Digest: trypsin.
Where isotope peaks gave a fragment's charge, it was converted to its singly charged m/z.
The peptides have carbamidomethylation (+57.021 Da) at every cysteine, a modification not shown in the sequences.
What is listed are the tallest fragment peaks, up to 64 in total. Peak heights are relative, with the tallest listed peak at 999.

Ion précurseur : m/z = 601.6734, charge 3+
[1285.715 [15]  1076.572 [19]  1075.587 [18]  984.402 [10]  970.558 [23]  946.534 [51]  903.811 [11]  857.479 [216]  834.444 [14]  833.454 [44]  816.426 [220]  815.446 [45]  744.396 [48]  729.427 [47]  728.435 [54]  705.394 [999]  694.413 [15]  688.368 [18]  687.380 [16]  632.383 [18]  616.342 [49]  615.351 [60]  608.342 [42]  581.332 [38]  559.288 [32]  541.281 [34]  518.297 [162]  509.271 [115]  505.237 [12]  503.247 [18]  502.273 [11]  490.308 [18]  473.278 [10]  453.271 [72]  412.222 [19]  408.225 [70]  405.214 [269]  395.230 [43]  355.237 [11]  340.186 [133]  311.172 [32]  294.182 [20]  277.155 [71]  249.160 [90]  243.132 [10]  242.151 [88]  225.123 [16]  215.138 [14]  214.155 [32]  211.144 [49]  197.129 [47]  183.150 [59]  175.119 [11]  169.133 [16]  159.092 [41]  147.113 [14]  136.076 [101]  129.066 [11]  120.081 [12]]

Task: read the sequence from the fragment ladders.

Since the precursor at m/z 601.6734 has charge 3+, its neutral mass is 1801.998 Da.

y series from the C-terminal end, starting value H2O + H+ (19.018):
y1 147.113: +128.095 = K
y2 294.182: +147.069 = F
y3 395.230: +101.048 = T
y4 509.271: +114.041 = N
y5 608.342: +99.071 = V
y6 705.394: +97.052 = P
y7 833.454: +128.060 = Q
y8 946.534: +113.080 = L/I
y9 1075.587: +129.053 = E
y11 1285.715: +210.128 = a mass that would fit L/I + P
Whole peptide (MH+) minus the last y ion: 517.29 = a gap, not read here

The b-ion series, read from the N-terminus, with a start of 1.007 (one proton):
b2 277.155: +276.148 = a mass that would fit L/I + Y
b3 405.214: +128.059 = Q
b4 518.297: +113.083 = L/I
b5 615.351: +97.054 = P
b6 728.435: +113.084 = L/I
b7 857.479: +129.044 = E
b8 970.558: +113.079 = L/I

Putting the steps together: <gap 276.148>QLPLELQPVNTFK. This is not a full sequence. Read L as L or I.

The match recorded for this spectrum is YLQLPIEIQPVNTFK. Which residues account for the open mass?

Gap 276.148 -> YL (276.147)
Peptide mass: 1801.998 Da (calculated).

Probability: 0.99
Fragment annotation:
F immonium: 120.081
Y immonium: 136.076
y1: 147.113
int(PV-CO): 169.133
int(LP-CO): 183.150
int(PV): 197.129
int(LP): 211.144
int(LQ-CO): 214.155
int(IE-CO): 215.138
int(IE-H2O): 225.123
int(LQ): 242.151
int(IE): 243.132
a2: 249.160
b2: 277.155
y2: 294.182
int(PVN): 311.172
int(PIE): 340.186
int(LQL): 355.237
y3: 395.230
b3: 405.214
y7-H2O^2: 408.225
int(PVNT): 412.222
int(LPIE): 453.271
y4: 509.271
b4: 518.297
int(PVNTF): 559.288
int(PIEIQ): 581.332
y5: 608.342
b5: 615.351
y6-H2O: 687.380
y6-NH3: 688.368
y6: 705.394
b6: 728.435
y7-H2O: 815.446
y7-NH3: 816.426
y7: 833.454
b7: 857.479
y8: 946.534
b8: 970.558
y9: 1075.587
y11: 1285.715